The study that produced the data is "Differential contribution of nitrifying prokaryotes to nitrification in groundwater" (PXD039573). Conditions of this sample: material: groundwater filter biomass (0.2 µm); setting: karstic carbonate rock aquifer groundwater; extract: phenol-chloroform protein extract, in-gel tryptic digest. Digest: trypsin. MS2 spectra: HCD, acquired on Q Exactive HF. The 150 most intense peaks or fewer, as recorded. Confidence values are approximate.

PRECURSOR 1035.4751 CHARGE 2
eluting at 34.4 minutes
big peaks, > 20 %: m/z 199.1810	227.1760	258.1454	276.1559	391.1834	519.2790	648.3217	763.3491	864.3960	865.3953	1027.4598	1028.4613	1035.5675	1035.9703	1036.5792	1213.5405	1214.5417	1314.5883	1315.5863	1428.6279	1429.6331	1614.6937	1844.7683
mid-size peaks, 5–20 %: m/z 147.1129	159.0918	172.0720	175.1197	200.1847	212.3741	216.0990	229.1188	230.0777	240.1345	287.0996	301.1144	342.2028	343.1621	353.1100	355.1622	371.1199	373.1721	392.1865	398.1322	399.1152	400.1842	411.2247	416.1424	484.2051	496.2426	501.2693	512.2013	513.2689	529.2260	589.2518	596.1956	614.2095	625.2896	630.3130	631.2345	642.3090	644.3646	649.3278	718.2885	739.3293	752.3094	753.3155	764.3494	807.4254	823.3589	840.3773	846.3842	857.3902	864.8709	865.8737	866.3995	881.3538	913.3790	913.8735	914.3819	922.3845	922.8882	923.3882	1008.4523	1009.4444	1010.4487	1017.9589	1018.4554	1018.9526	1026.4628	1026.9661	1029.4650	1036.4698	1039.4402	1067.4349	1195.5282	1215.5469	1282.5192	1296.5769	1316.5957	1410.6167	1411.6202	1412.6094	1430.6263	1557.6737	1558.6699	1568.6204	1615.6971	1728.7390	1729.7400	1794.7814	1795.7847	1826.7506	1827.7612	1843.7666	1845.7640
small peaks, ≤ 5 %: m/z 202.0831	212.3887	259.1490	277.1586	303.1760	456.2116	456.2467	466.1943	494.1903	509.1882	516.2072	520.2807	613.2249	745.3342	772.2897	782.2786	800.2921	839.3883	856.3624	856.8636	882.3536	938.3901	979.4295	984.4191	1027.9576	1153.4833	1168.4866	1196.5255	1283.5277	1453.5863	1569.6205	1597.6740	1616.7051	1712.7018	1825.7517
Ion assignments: 1027.46 y8, 199.18 a2, 864.40 y7, 1213.54 y9, 648.32 y5, 276.16 y2, 1028.46 y8 M+1, 391.18 y3, 1428.63 y11, 1314.59 y10, 258.15 y2-H2O, 763.35 y6, 1214.54 y9 M+1, 865.40 y7 M+1, 519.28 y4, 227.18 b2, 1429.63 y11 M+1, 1844.77 y15 M+1, 1315.59 y10 M+1, 1614.69 y13, 342.20 b3, 1615.70 y13 M+1, 1009.44 y8-H2O, 1843.77 y15, 922.89 y15++ M+1, 230.08 internal DN, 1026.97 p-NH3++, 630.31 y5-H2O, 287.10 internal DNG, 147.11 y1, 764.35 y6 M+1, 1826.75 y15-NH3, 649.33 y5 M+1, 922.38 y15++, 373.17 y3-H2O, 864.87 y14++, 159.09 immonium W, 914.38 y15-NH3++ M+1, 1827.76 y15-NH3 M+1, 923.39 y15++ M+2, 625.29 b6-NH3, 913.87 y15-NH3++, 1026.46 p-H2O++, 1795.78 b15 M+1, 416.14 internal DNGE, 496.24 b5-NH3, 200.18 a2 M+1, 513.27 b5, 301.11 internal NGE, 1728.74 y14, 1845.76 y15 M+2, 1029.47 y8 M+2, 846.38 y7-H2O, 501.27 y4-H2O, 1557.67 y12, 840.38 b14++, 642.31 b6, 1430.63 y11 M+2, 1215.55 y9 M+2, 1729.74 y14 M+1, 1296.58 y10-H2O, 1195.53 y9-H2O, 1410.62 y11-H2O, 866.40 y7 M+2, 400.18 internal IDNG, 392.19 y3 M+1, 739.33 b7-NH3, 216.10 internal NT, 1558.67 y12 M+1, 913.38 y15-H2O++, 343.16 internal IDN, 1010.45 y8-H2O M+1, 1794.78 b15, 1316.60 y10 M+2, 172.07 internal NG, 229.12 internal ID, 277.16 y2 M+1, 856.36 y14-NH3++, 856.86 y14-NH3++ M+1, 456.25 b4, 509.19 internal YTDE, 1825.75 y15-H2O, 202.08 internal DN-CO, 1597.67 y13-NH3, 520.28 y4 M+1, 1616.71 y13 M+2, 1196.53 y9-H2O M+1, 839.39 b8-H2O, 745.33 y6-H2O, 259.15 y2-H2O M+1
Assignment: LIDNGENTWYTDEKDEK
Confidence in the match: secure
Other possibilities: none in contention
Mods: none; Formula: C89H132N22O35; Calculated mass: 2068.9225 Da; Precursor mass error: +6.3 ppm; Matched intensity: 75%; Bond coverage: 15 of 16; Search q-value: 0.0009; Neutral mass: 2068.936 Da